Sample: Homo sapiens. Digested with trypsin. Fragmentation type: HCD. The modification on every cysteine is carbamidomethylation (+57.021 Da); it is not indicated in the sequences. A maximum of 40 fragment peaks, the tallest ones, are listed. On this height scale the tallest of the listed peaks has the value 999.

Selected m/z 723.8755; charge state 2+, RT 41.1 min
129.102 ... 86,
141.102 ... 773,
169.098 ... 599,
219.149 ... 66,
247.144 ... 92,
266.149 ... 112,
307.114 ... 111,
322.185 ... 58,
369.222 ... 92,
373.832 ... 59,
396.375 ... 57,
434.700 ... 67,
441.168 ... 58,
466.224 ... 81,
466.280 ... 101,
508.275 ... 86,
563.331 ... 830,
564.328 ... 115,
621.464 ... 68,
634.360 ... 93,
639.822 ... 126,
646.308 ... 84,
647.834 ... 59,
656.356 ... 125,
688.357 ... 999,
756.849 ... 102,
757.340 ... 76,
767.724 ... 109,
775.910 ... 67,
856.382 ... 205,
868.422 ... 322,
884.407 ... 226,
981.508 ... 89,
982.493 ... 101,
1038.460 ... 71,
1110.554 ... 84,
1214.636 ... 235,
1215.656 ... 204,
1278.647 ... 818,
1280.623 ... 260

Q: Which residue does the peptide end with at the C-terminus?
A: Arginine, written R.

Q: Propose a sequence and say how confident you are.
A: APPAELSM[Oxidation]APPPPR, probability 99%

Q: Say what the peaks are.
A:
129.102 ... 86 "n/a",
141.102 ... 773 "a2",
169.098 ... 599 "b2",
219.149 ... 66 "n/a",
247.144 ... 92 "n/a",
266.149 ... 112 "b3",
307.114 ... 111 "n/a",
322.185 ... 58 "n/a",
369.222 ... 92 "y3",
373.832 ... 59 "n/a",
396.375 ... 57 "n/a",
434.700 ... 67 "n/a",
441.168 ... 58 "n/a",
466.224 ... 81 "b5",
466.280 ... 101 "y4",
508.275 ... 86 "internal-PPAEL",
563.331 ... 830 "y5",
564.328 ... 115 "n/a",
621.464 ... 68 "n/a",
634.360 ... 93 "y6",
639.822 ... 126 "y12++",
646.308 ... 84 "n/a",
647.834 ... 59 "n/a",
656.356 ... 125 "y13-CH4SO++",
688.357 ... 999 "y13++",
756.849 ... 102 "n/a",
757.340 ... 76 "n/a",
767.724 ... 109 "n/a",
775.910 ... 67 "n/a",
856.382 ... 205 "n/a",
868.422 ... 322 "y8",
884.407 ... 226 "b9",
981.508 ... 89 "y9",
982.493 ... 101 "n/a",
1038.460 ... 71 "n/a",
1110.554 ... 84 "y10",
1214.636 ... 235 "n/a",
1215.656 ... 204 "n/a",
1278.647 ... 818 "y12",
1280.623 ... 260 "n/a"